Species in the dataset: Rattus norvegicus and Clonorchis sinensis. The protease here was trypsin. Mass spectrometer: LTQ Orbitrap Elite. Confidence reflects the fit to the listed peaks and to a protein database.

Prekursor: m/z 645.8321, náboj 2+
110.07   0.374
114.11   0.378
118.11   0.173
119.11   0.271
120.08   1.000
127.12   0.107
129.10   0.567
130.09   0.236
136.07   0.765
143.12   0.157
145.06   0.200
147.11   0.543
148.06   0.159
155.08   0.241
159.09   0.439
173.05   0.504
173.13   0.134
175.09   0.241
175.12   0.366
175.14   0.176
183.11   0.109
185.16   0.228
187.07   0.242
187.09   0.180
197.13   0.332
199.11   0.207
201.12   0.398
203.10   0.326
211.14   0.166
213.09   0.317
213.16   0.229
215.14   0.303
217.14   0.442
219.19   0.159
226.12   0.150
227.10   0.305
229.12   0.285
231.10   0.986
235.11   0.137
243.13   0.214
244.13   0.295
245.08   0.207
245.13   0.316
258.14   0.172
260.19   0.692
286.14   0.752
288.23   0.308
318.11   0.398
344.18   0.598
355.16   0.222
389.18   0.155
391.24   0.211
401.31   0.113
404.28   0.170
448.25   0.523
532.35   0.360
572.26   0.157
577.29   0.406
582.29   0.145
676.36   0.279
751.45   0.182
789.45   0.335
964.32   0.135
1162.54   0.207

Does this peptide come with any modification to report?
None.

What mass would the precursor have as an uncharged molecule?
Computed: 1289.650 Da. Method: (m/z − 1.00728) × 2.

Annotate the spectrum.
147.11 → y1 +K
260.19 → y2 +L
391.24 → y3 +M
448.25 → y4 +G
577.29 → y5 +E
676.36 → y6 +V
789.45 → y7 +L
173.05 → b2 +DG
129.10 → y1-H2O
130.09 → y1-NH3
355.16 → b4-H2O
145.06 → a2
244.13 → a3
258.14 → internal GVT
286.14 → internal VEG
318.11 → internal EGM
344.18 → internal TEL

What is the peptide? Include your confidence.
DGVTELVEGMLK, 0.99